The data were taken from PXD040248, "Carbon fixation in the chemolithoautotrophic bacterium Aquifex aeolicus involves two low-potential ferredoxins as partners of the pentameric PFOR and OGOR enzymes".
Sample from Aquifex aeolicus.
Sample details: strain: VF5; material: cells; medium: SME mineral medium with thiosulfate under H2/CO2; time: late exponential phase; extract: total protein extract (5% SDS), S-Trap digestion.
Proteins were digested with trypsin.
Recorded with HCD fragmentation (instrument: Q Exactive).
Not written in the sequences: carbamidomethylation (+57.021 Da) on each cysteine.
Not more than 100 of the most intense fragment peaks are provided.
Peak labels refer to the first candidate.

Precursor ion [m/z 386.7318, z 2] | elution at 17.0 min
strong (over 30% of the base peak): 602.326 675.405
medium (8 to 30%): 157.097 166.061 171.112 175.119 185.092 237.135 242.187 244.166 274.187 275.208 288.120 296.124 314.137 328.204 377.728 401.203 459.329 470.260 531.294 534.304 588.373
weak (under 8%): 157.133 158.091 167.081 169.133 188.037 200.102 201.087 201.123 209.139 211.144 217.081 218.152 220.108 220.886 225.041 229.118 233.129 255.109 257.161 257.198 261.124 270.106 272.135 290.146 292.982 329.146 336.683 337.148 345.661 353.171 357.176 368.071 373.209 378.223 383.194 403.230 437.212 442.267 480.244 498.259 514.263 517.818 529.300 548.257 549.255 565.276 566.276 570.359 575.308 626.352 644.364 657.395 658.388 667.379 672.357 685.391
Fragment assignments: 157.097 is a2+, 167.081 is b2-H2O+, 185.092 is b2+, 257.198 is y2-H2O+, 275.208 is y2+, 288.120 is internal SEA, 296.124 is b3-H2O+, 314.137 is b3+, 377.728 is prec-H2O++, 378.223 is prec-NH3++, 401.203 is internal SEAL, 442.267 is internal EALK, 459.329 is y4+, 470.260 is a5+, 480.244 is b5-H2O+, 498.259 is b5+, 570.359 is y5-H2O+, 588.373 is y5+, 626.352 is b6+, 657.395 is y6-H2O+, 675.405 is y6+
Possible sequences:
1. PSEALKK (95%)
Modified residues: none | Error: -0.0 ppm | Bond coverage: 5 of 6 | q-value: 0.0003 | Organism: Aquifex aeolicus | Observed mass: 771.449 Da | Cleavage: one end was not made by the enzyme